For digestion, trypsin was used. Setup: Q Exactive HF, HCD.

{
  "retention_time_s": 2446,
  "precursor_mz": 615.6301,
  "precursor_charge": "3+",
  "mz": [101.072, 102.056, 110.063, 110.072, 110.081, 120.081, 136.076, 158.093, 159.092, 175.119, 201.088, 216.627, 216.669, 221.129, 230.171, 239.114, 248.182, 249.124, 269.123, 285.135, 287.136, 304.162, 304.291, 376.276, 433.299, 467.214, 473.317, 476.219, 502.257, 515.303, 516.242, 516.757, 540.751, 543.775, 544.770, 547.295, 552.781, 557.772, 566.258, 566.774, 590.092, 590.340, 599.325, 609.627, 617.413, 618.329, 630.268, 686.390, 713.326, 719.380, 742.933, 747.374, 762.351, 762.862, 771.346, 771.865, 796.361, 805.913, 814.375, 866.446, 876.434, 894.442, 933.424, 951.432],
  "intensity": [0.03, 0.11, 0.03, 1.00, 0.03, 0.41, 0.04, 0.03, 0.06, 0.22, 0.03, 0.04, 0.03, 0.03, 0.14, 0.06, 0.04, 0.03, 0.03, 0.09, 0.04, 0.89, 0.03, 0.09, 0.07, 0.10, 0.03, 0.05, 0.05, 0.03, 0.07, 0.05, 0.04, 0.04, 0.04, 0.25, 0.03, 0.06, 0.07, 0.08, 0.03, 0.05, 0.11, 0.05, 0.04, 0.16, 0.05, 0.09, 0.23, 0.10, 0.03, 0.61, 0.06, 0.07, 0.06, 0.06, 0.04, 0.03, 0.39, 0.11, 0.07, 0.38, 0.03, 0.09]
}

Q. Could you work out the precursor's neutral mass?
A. Multiplying (m/z − 1.00728) by 3 gives a neutral mass of 1843.868 Da.

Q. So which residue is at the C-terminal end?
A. Residue: arginine (R).

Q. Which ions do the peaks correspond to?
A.
imm. E 102.056
imm. H 110.072
imm. F 120.081
y1-NH3 158.093
y1 175.119
internal AE 201.088
internal TF-CO 221.129
cleaved tag 230.171
internal HT 239.114
internal TF 249.124
internal FH 285.135
y2-NH3 287.136
y2 304.162
y7-H2O++ 467.214
y7++ 476.219
y8-H2O++ 540.751
b3 547.295
b8-H2O++ 557.772
y4 566.258
b8++ 566.774
a4 590.340
precursor-H2O+++ 609.627
b4 618.329
y5 713.326
a5 719.380
b5 747.374
b11-H2O++ 762.351
y6-H2O 796.361
y6 814.375
a6 866.446
b6-H2O 876.434
b6 894.442
y7-H2O 933.424
y7 951.432

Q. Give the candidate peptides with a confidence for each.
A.
  (tmt)-TTDAEFHTFFDER | very strong, 99%

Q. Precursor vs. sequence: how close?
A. Theoretical m/z 615.6266; mass error +5.7 ppm.

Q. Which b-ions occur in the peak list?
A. b3, b4, b5, b6 and b8.

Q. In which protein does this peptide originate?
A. Prothrombin (F2, P18292), residues 311 to 323.

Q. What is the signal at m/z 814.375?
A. For m/z 814.375, the assignment is y6: the last 6 residues (TFFDER), charge 1+.